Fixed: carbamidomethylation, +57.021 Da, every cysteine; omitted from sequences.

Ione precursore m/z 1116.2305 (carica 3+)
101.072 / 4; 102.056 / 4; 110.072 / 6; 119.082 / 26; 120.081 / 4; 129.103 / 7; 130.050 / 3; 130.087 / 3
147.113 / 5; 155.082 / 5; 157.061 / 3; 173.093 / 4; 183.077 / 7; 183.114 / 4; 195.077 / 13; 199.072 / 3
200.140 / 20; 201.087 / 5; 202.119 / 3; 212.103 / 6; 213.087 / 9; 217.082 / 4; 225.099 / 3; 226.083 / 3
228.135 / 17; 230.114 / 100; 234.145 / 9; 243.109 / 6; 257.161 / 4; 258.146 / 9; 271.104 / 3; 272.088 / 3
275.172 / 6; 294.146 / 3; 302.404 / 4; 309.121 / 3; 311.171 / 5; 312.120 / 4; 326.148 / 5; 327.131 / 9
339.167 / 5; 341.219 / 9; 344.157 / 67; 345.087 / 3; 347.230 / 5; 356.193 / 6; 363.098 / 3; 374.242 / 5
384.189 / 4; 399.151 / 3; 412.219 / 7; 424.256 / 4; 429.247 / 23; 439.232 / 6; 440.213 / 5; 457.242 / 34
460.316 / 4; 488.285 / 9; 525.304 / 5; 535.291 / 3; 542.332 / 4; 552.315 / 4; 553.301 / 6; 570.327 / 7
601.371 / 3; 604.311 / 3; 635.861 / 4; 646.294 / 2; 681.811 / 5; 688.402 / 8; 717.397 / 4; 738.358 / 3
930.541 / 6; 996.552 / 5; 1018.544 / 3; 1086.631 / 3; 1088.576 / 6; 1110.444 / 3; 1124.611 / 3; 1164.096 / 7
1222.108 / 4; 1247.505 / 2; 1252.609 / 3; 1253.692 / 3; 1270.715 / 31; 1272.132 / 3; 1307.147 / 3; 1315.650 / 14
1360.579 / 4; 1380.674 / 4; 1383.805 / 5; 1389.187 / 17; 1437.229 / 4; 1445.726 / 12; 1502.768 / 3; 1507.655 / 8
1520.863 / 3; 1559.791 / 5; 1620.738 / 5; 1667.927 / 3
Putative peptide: TQNILFSTDYETHEFHLPSGVK(gg)SLNVQK (very high)
PTMs: a diglycine remnant of ubiquitin on K22 | Molecular formula: C149H228N40O48 | Monoisotopic mass: 3345.6630 Da | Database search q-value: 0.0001 | Protein match: Beta-sarcoglycan (SGCB, Q16585) | Measured neutral mass: 3345.670 Da | Order not shown by the fragments: T1-Q2, T8-D9, Y10-E14, P18-S19, G20-V21
Fragment matches:
101.072 → imm(Q)
102.056 → imm(E)
110.072 → imm(H)
120.081 → imm(F)
129.103 → y1-H2O
130.087 → y1-NH3
147.113 → y1
199.072 → TD-H2O internal
200.140 → NI-CO internal
202.119 → a2
212.103 → b2-H2O
213.087 → b2-NH3
217.082 → TD internal
228.135 → NI internal
230.114 → b2
243.109 → QN internal
257.161 → y2-H2O
258.146 → y2-NH3
275.172 → y2
326.148 → b3-H2O
327.131 → b3-NH3
341.219 → NIL internal
344.157 → b3
356.193 → QNI internal
374.242 → y3
429.247 → a4
439.232 → b4-H2O
440.213 → b4-NH3
457.242 → b4
488.285 → y4
542.332 → a5
552.315 → b5-H2O
553.301 → b5-NH3
570.327 → b5
601.371 → y5
635.861 → y11²⁺
688.402 → y6
717.397 → b6
930.541 → y7
1086.631 → y9
1164.096 → y19²⁺
1253.692 → y11-NH3
1270.715 → y11
1272.132 → y21²⁺
1307.147 → y22-NH3²⁺
1315.650 → y22²⁺
1380.674 → y23-NH3²⁺
1383.805 → y12
1389.187 → y23²⁺
1445.726 → y24²⁺
1520.863 → y13
1667.927 → y14

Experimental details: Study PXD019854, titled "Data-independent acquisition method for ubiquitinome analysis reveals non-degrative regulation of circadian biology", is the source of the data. Sample: Homo sapiens. Sample details: strain: U2OS; material: cells; treatment: MG132 (proteasome inhibitor); dose: 10 µM; time: 4 h; medium: DMEM with 10% fetal bovine serum; extract: diGly (K-ε-GG) antibody enrichment; fraction: pool P1. Proteins were subjected to digestion with trypsin. Precursors were fragmented using HCD; instrument: Q Exactive.